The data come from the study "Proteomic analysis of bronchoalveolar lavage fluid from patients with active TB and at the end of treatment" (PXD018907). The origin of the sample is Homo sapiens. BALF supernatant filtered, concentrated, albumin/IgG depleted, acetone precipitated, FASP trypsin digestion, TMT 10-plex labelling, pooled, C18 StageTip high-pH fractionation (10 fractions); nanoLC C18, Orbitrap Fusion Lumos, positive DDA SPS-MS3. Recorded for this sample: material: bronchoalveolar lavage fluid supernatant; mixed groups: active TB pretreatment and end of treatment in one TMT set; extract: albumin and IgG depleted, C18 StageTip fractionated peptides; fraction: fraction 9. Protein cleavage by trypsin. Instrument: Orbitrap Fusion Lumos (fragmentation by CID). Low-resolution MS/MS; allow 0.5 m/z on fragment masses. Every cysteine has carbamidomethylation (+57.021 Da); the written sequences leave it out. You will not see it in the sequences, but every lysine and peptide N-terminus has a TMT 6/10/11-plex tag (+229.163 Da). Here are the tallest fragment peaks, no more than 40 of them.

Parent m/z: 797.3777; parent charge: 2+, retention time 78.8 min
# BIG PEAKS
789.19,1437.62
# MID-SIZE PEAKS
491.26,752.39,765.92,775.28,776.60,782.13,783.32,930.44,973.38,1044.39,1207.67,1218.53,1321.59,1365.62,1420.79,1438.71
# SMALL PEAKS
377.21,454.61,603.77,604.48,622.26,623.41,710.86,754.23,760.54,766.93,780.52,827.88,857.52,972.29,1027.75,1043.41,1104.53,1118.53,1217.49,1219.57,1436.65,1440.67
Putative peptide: FNMCFNYNVR (99%)
Precursor error: -1.4 ppm
Bond coverage: 5 of 9
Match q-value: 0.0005
Source protein: Mucin-5B (MUC5B, Q9HC84)
Residues: 1866-1875
Species: Homo sapiens
Order taken from the database: F5-N6, Y7-R10
Peak labels: b1 = 377.21; b2 = 491.26; b3 = 622.26; a4 = 754.23; b4 = 782.13; prec-NH3++ = 789.19; y7 = 972.29; b6 = 1043.41; y9 = 1217.49